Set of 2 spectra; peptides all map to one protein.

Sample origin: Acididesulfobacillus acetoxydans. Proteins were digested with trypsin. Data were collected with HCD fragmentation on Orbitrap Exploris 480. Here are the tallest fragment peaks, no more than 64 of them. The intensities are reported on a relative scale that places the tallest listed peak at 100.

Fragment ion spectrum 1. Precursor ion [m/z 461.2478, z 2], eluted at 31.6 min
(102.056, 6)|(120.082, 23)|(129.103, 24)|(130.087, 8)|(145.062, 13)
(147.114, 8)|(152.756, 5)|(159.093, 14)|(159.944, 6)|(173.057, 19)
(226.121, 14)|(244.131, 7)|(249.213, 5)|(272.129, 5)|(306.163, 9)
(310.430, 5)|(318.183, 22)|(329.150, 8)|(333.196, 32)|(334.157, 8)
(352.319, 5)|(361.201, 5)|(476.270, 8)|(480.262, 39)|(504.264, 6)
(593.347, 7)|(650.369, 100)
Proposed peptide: DGVGIFWK (very high, 99%)
Fragment ions: 147.11: y1, 333.20: y2, 480.26: y3, 593.35: y4, 650.37: y5, 173.06: b2, 272.13: b3, 329.15: b4, 129.10: y1-H2O, 130.09: y1-NH3, 145.06: a2, 244.13: a3, 306.16: int(FW-CO), 318.18: int(GIF), 334.16: int(FW), 504.26: int(GIFW), 120.08: imm(F), 159.09: imm(W)

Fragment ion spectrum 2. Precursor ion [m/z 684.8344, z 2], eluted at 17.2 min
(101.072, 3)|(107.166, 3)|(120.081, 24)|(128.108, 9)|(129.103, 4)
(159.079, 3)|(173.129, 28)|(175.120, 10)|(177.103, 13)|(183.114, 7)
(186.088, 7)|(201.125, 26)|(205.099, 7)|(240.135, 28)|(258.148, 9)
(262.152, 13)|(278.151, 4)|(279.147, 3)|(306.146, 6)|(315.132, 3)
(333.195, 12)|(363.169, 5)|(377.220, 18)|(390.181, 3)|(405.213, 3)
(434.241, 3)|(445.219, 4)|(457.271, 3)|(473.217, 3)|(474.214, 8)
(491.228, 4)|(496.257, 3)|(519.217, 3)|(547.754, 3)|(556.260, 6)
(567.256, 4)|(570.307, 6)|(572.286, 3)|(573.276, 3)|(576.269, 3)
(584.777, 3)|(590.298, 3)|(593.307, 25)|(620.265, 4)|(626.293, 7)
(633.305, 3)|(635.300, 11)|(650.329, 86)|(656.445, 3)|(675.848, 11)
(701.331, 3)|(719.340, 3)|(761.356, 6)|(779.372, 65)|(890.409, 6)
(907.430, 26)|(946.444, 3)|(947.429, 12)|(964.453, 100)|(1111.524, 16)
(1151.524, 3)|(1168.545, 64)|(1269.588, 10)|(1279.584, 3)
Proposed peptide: VTGFGQEGPYASR (very high, 99%)
Fragment ions: 175.12: y1, 262.15: y2, 496.26: y4, 593.31: y5, 650.33: y6, 779.37: y7, 907.43: y8, 964.45: y9, 1111.52: y10, 556.26: y10 2+, 1168.55: y11, 584.78: y11 2+, 1269.59: y12, 635.30: y12 2+, 201.13: b2, 258.15: b3, 405.21: b4, 590.30: b6, 719.34: b7, 633.31: y6-NH3, 761.36: y7-H2O, 890.41: y8-NH3, 946.44: y9-H2O, 947.43: y9-NH3, 474.21: y9-NH3 2+, 547.75: y10-NH3 2+, 1151.52: y11-NH3, 626.29: y12-H2O 2+, 183.11: b2-H2O, 240.14: b3-H2O, 572.29: b6-H2O, 701.33: b7-H2O, 173.13: a2, 377.22: a4, 159.08: int(TG), 177.10: int(GF-CO), 186.09: int(GQ), 205.10: int(GF), 306.15: int(TGF), 315.13: int(GQE), 363.17: int(TGFG), 390.18: int(GFGQ), 101.07: imm(Q), 120.08: imm(F)

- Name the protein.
  CaiB/baiF CoA-transferase protein C7orf10 homolog (DEACI_1916, A0A8S0WFQ5).

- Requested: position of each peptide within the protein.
  DGVGIFWK (55-62), VTGFGQEGPYASR (125-137).

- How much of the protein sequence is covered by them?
  Of 400 residues, they cover 21 (5%).